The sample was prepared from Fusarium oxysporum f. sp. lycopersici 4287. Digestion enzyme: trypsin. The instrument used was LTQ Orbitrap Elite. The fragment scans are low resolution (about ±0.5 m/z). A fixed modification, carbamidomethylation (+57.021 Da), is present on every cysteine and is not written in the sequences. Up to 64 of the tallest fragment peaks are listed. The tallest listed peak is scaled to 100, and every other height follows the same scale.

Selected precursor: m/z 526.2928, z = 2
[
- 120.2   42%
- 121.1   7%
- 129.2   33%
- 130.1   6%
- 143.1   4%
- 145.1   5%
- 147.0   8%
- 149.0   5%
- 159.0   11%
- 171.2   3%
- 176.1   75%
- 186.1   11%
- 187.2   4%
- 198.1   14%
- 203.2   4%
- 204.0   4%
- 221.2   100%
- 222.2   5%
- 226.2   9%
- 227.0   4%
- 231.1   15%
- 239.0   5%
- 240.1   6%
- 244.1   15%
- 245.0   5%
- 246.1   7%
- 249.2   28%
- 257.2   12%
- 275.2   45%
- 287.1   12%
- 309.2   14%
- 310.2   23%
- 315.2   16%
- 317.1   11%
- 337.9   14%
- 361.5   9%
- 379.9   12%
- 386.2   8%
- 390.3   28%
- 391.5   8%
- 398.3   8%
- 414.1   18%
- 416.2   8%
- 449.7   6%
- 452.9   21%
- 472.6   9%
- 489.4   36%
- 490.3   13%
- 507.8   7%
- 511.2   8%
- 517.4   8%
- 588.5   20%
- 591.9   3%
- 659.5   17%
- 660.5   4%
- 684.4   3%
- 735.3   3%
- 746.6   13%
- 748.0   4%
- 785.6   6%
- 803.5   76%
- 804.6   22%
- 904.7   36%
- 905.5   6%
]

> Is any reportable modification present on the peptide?
No modifications to list.

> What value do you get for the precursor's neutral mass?
1050.571 Da, i.e. (m/z − 1.00728) × 2.

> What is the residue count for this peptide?
It contains 10 residues.

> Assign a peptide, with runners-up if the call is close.
FTGSAVVDKK - 99%

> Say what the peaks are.
129.2 y1-18, 221.2 a2, 231.1 b2-18, 249.2 b2, 257.2 y2-18, 275.2 y2, 390.3 y3, 391.5 y3 13C, 452.9 y9^2+, 489.4 y4, 490.3 y4 13C, 517.4 parent-18^2+, 588.5 y5, 659.5 y6, 660.5 y6 13C, 746.6 y7, 785.6 y8-18, 803.5 y8, 804.6 y8 13C, 904.7 y9, 905.5 b9

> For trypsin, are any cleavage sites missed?
Cleavage was missed after K9, for a total of 1.

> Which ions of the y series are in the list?
y2, y3, y4, y5, y6, y7, y8 and y9.

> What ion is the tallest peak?
m/z 221.2 corresponds to a2, i.e. the first 2 residues (FT), charge 1+, minus CO.